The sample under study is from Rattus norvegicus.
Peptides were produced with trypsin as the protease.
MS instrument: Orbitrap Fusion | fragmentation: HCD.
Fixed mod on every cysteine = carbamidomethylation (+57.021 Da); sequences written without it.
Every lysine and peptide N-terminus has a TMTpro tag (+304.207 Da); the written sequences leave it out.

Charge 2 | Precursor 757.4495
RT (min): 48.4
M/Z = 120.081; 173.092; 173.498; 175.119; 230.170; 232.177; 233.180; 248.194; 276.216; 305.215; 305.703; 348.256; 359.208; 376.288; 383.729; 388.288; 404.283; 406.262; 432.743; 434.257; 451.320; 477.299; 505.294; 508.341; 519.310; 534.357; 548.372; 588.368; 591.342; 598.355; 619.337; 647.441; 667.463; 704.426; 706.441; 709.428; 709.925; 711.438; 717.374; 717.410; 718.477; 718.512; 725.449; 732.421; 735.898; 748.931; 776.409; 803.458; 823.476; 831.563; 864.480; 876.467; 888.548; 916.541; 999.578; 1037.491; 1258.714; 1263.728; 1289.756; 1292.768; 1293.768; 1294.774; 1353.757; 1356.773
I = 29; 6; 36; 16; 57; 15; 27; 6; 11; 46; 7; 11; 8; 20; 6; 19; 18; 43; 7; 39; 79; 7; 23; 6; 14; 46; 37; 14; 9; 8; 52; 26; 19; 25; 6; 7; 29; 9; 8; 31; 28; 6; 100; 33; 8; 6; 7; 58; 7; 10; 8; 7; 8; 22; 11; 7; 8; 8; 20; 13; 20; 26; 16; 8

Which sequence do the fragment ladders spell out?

The precursor, m/z 757.4495 with charge state 2+, has neutral mass 1512.884 Da.

Take water plus a proton (19.018) as the start and read the y series from the C-terminus:
y1 451.320: +432.302 = K(+304.21)
y2 598.355: +147.035 = M(+15.99)
y3 711.438: +113.083 = L/I
Difference between MH+ and the last y ion: 802.45 = a gap, left open

b ions: N-terminus first, starting mass one proton (1.007):
b1 434.257: +433.250 = E with the terminal +304.21
b2 505.294: +71.037 = A
b3 619.337: +114.043 = N
b4 732.421: +113.084 = L/I
b5 803.458: +71.037 = A
b6 916.541: +113.083 = L/I
The last b ion falls 579.34 short of MH+ minus water, which corresponds to tentatively K(+304.21) + M(+15.99), order unknown

The match is EANIALM[Oxidation]K (calculated mass 1512.883 Da). These steps cannot tell L from I.

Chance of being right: 0.99
What each peak is: 451.32 -> y1, 598.36 -> y2, 711.44 -> y3, 434.26 -> b1, 505.29 -> b2, 619.34 -> b3, 732.42 -> b4, 803.46 -> b5, 916.54 -> b6, 534.36 -> y2-CH4SO, 647.44 -> y3-CH4SO, 718.48 -> y4-CH4SO, 831.56 -> y5-CH4SO, 999.58 -> b7-CH4SO, 406.26 -> a1, 477.30 -> a2, 591.34 -> a3, 704.43 -> a4, 888.55 -> a6, 725.45 -> precursor-CH4SO^2, 748.93 -> precursor-NH3^2, 305.22 -> whole tag